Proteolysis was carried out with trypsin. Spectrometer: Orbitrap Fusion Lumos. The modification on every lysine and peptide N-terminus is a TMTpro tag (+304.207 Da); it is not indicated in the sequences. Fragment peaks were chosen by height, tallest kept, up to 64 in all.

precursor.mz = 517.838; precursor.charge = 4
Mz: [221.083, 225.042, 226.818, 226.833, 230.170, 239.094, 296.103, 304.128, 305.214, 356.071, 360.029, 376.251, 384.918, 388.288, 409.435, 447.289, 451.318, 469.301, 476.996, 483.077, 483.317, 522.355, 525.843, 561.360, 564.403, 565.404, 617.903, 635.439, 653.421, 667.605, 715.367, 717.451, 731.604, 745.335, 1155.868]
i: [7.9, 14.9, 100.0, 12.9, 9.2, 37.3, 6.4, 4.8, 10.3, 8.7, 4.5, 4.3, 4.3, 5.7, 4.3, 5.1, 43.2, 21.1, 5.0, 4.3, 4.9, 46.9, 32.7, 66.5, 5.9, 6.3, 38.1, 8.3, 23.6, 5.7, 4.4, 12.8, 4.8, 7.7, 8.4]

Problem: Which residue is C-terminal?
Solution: Lysine, K.

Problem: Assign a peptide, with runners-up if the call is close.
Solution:
1. AKELALAQIAK [confident]

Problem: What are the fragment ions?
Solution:
305.21 → whole tag
376.25 → b1
451.32 → y1
469.30 → b3^2
522.36 → y2
525.84 → b4^2
561.36 → b5^2
617.90 → b6^2
635.44 → y3
653.42 → b7^2
717.45 → b8^2